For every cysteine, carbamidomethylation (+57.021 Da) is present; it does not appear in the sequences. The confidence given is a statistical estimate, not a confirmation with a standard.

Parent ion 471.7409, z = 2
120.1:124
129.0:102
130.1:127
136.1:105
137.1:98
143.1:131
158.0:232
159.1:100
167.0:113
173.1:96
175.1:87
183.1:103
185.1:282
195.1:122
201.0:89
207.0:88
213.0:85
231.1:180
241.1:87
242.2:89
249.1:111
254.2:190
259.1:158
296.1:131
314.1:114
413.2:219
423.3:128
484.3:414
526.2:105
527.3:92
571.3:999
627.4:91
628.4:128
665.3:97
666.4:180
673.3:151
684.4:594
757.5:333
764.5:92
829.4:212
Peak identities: 185.1 -> y1, 314.1 -> y2, 413.2 -> y3, 484.3 -> y4, 571.3 -> y5, 684.4 -> y6, 259.1 -> b2, 167.0 -> y1-H2O, 666.4 -> y6-H2O, 241.1 -> b2-H2O, 231.1 -> a2
Possible identities:
1. EELSAVER[Label:13C(6)15N(4)], 99%
Elemental formula: C32[13C]6H65N7[15N]4O16 | Calculated mass: 941.4693 Da | Explained intensity: 48% | Bonds covered: 6 of 7 | Taxon: Homo sapiens | Observed mass: 941.467 Da | Residues whose order the peaks leave open: none

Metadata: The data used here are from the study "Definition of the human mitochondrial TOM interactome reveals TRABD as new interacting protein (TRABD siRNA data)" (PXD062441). The sample is from Homo sapiens. Recorded for this sample: strain: HEK293 Flp-In T-REx; material: whole cell lysate; medium: SILAC DMEM high glucose with 10% dialyzed FBS; time: 72 h after siRNA transfection; silac mix: TRABD siRNA versus non-targeting siRNA. The enzyme used for digestion was trypsin. These are HCD spectra acquired on Orbitrap Ascend. MS2 resolution: low (0.5 m/z tolerance).